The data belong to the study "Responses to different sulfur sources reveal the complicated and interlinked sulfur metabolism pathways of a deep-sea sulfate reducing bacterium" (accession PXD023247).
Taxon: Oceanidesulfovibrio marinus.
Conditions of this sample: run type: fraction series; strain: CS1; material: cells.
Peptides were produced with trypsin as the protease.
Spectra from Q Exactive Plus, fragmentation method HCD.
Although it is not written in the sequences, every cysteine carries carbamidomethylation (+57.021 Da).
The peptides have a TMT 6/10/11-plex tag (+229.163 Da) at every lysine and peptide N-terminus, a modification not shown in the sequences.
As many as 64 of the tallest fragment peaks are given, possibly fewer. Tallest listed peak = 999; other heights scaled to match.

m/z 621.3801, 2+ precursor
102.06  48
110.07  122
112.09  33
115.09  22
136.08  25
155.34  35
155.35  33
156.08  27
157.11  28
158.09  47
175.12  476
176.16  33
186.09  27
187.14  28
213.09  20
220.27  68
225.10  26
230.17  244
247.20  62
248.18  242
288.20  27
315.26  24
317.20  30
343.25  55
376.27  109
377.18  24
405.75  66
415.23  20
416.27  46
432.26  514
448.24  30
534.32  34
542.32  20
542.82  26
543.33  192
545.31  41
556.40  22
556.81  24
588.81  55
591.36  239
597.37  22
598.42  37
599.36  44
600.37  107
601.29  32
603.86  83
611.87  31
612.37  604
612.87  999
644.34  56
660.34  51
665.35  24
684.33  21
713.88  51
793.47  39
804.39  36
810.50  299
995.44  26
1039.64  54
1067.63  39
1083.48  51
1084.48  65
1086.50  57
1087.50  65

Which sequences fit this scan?
IVRPDGSIR 0.95

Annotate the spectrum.
175.12 -> y1, 288.20 -> y2, 432.26 -> y4, 644.34 -> y6, 343.25 -> b1, 598.42 -> b3, 810.50 -> b5, 405.75 -> b5(2+), 1067.63 -> b8, 534.32 -> b8(2+), 157.11 -> y1-H2O, 158.09 -> y1-NH3, 415.23 -> y4-NH3, 793.47 -> b5-NH3, 315.26 -> a1, 1039.64 -> a8, 612.37 -> precursor-H2O(2+), 612.87 -> precursor-NH3(2+), 213.09 -> internal PD, 112.09 -> imm R-NH3, 230.17 -> tag ion